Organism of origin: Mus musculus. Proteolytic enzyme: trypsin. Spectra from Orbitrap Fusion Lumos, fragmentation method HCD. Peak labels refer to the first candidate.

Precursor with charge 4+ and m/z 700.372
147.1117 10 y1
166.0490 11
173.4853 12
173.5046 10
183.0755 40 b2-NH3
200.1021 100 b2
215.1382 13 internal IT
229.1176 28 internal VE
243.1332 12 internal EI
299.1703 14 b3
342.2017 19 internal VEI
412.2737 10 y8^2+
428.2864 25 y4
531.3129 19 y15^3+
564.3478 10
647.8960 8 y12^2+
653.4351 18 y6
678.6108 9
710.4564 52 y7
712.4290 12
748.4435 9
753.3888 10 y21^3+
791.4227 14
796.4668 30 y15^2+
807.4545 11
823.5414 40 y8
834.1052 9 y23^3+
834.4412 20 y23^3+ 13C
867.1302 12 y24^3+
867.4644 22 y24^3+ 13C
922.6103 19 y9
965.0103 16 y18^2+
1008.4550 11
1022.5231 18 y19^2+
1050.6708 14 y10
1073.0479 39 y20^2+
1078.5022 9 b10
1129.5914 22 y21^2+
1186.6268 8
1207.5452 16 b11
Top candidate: AQVEIITDGEEPAEMIQVLGPKPALK + a sodium ion in place of a proton (+21.982 Da) (site open) (0.90)
From protein: Macrophage-capping protein (Capg, P24452)
Taxon: Mus musculus